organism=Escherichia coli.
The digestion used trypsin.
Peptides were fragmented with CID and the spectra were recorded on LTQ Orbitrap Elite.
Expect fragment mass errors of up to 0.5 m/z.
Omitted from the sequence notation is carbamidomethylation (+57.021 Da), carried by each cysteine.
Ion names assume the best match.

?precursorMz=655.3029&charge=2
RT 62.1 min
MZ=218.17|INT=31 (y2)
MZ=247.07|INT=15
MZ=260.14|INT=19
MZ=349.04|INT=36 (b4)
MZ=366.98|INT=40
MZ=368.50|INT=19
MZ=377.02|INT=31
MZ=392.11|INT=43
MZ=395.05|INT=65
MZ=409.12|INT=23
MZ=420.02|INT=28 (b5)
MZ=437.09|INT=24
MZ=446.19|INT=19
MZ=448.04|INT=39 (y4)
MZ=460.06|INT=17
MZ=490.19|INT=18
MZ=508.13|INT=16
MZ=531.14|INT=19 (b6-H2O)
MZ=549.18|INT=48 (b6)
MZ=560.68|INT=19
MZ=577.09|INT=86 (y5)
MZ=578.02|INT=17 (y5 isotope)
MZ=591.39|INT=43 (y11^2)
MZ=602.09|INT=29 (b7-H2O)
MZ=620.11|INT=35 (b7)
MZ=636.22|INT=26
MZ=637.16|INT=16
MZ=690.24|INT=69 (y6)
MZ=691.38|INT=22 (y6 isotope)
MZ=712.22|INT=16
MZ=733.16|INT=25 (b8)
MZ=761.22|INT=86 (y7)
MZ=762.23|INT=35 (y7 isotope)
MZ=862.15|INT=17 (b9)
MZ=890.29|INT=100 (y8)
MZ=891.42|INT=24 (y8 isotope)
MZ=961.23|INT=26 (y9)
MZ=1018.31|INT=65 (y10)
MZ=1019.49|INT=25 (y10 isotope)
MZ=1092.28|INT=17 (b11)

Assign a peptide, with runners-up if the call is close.
AGYGAEAIEDDAK
P(correct): 99%

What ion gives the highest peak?
Peak m/z 890.29 -> y8: the last 8 residues (EAIEDDAK), charge 1+.

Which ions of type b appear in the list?
b4, b5, b6, b7, b8, b9 and b11.

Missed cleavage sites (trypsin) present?
No site was missed.

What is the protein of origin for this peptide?
Copper-exporting P-type ATPase (copA, Q8XD24), residues 157 to 169.